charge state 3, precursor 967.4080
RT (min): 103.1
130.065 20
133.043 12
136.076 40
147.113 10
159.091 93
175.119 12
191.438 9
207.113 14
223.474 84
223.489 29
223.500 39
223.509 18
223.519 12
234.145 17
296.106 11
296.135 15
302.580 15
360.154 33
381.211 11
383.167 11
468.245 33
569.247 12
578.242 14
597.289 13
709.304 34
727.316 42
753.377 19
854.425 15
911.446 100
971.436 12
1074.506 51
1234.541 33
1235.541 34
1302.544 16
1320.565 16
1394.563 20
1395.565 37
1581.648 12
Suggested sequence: TGHSWGTPFDSFWC(+57.02)C(+57.02)YGTGVESFSK
Chance of being right: 0.99
PTMs: carbamidomethylation on C14 and carbamidomethylation on C15; Chemical formula: C131H174N32O40S2; Error: +0.5 ppm; Backbone bonds with an ion: 17 of 24; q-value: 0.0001; Organism: Cajanus cajan; Precursor neutral mass: 2899.202 Da
Assigned peaks:
| m/z | ion |
|---|---|
| 133.043 | immonium C(cam) |
| 136.076 | immonium Y |
| 147.113 | y1 |
| 159.091 | immonium W |
| 234.145 | y2 |
| 296.135 | b3 |
| 360.154 | int PFD |
| 381.211 | y3 |
| 383.167 | b4 |
| 468.245 | y4 |
| 569.247 | b5 |
| 578.242 | b11-H2O++ |
| 597.289 | y5 |
| 709.304 | b7-H2O |
| 727.316 | b7 |
| 753.377 | y7 |
| 854.425 | y8 |
| 911.446 | y9 |
| 971.436 | b9 |
| 1074.506 | y10 |
| 1234.541 | y11 |
| 1235.541 | y11 iso1 |
| 1302.544 | b12-H2O |
| 1320.565 | b12 |
| 1394.563 | y12 |

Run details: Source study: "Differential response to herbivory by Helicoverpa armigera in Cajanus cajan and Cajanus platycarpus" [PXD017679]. Organism: Cajanus cajan. Experimental condition: material: leaf. The sample was digested using trypsin. Acquired on Q Exactive HF.